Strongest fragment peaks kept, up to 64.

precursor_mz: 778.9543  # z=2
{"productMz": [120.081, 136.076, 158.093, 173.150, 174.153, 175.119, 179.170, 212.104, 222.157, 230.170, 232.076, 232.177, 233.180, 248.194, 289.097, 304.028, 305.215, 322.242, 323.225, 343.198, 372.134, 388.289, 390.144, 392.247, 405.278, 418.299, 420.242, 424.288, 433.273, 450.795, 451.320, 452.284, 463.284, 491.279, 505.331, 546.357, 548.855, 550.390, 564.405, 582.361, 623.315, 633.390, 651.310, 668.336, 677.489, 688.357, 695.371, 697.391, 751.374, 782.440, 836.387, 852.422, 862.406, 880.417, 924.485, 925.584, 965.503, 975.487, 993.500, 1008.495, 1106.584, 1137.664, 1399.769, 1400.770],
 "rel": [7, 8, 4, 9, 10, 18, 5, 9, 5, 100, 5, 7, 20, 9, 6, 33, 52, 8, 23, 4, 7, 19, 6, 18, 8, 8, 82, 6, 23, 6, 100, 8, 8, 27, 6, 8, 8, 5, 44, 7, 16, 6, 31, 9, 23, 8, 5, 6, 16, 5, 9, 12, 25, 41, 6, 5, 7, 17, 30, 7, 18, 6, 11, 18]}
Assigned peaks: 232.076 (internal AC[+57.0215]), 289.097 (internal C[+57.0215]Q), 305.215 (intact tag), 343.198 (internal QTL), 372.134 (internal C[+57.0215]QT-H2O), 390.144 (internal C[+57.0215]QT), 392.247 (a1), 420.242 (b1), 451.320 (y1), 463.284 (a2), 491.279 (b2), 564.405 (y2), 623.315 (a3), 651.310 (b3), 677.489 (y3), 852.422 (a5), 862.406 (b5-H2O), 880.417 (b5), 965.503 (a6), 975.487 (b6-H2O), 993.500 (b6), 1106.584 (b7), 1137.664 (y7)
Matches: {"[+304.2071]-DAC[+57.0215]QTLLK[+304.2071]": "very high, 99%"}
Formula: C55[13C]14H119N13[15N]4O20S; Precursor error: +3.3 ppm; Backbone bonds with an ion: 6 of 7; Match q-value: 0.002; Source protein: Aldehyde oxidase 1 (Aox1, Q9Z0U5); Protein positions: 1096-1103; Observed mass: 1555.894 Da

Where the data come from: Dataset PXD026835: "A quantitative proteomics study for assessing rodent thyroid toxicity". Source species: Rattus norvegicus. The peptides result from digestion with trypsin. The measurements used Q Exactive HF as the mass spectrometer and HCD for fragmentation.